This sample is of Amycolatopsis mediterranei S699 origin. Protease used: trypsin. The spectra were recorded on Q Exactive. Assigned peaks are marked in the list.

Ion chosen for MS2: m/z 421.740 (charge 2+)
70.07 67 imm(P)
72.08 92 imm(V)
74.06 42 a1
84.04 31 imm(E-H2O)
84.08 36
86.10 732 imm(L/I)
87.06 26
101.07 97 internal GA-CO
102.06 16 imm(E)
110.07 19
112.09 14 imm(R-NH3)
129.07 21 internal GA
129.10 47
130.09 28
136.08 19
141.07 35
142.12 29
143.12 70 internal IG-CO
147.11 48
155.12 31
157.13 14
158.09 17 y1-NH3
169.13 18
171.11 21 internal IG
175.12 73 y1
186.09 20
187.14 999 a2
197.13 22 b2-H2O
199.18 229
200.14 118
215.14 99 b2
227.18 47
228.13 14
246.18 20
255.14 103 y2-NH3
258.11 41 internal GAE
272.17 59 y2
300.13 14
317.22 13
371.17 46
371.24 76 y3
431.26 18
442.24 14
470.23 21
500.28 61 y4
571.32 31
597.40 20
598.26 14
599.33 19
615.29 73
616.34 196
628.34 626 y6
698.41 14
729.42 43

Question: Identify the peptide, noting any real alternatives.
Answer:
1) TIGAEVPR 99%
Probable co-eluting peptide: LLGQNAVK (2+), giving y1 147.11, b2 227.18, y2 246.18, y3 317.22, y4 431.26, y6 616.34, y7 729.42